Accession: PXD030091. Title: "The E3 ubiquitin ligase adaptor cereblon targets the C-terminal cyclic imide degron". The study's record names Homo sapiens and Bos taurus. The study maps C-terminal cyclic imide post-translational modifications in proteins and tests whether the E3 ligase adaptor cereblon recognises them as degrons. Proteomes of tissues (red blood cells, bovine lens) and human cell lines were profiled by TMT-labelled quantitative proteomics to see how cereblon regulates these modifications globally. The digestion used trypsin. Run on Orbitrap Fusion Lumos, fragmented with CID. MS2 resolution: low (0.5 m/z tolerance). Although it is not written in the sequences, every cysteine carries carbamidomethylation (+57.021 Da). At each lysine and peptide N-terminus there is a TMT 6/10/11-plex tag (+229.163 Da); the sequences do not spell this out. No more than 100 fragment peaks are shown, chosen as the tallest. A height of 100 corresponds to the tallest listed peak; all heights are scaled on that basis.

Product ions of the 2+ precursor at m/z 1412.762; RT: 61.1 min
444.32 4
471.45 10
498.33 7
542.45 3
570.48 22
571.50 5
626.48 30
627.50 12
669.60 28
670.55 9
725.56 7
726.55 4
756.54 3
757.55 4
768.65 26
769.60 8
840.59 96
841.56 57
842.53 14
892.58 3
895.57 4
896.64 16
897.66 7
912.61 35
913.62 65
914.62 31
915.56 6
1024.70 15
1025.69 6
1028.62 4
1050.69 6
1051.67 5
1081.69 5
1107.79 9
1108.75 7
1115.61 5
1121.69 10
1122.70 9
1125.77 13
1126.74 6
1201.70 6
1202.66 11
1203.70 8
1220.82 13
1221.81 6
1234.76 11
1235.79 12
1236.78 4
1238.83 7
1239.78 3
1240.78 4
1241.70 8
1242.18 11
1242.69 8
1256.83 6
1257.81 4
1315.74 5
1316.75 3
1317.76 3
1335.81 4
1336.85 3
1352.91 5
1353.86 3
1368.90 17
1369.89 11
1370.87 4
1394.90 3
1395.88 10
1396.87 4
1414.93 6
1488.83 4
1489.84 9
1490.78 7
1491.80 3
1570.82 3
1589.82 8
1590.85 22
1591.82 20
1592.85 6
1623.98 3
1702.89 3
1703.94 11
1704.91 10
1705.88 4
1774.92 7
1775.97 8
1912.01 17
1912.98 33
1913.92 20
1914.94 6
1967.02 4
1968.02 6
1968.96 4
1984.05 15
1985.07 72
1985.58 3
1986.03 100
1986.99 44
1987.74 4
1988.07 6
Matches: {"IPADVDPLAITSSLSSDGVLTVN(+0.98)GPR": "likely, 80%", "anything else": "unlikely, 20%"}
Peaks accounted for: y4 444.32; b4 626.48; b4 iso1 627.50; b5 725.56; b5 iso1 726.55; y7 757.55; b6 840.59; b6 iso1 841.56; y9-H2O 895.57; y9-NH3 896.64; y9-NH3 iso1 897.66; y9 913.62; y9 iso1 914.62; y10 1028.62; b8 1050.69; b8 iso1 1051.67; y11 1115.61; b9 1121.69; b9 iso1 1122.70; y12 1202.66; y12 iso1 1203.70; b10 1234.76; y25 2+ 1241.70; y13 1315.74; y13 iso1 1316.75; b11 1335.81; b11 iso1 1336.85; a12 1394.90; y15 1489.84; y15 iso1 1490.78; y16 1590.85; y16 iso1 1591.82; y17 1703.94; y17 iso1 1704.91; y18 1774.92; y18 iso1 1775.97; b17 1912.01; y20-H2O 1967.02; y20-NH3 1968.02; y20 1985.07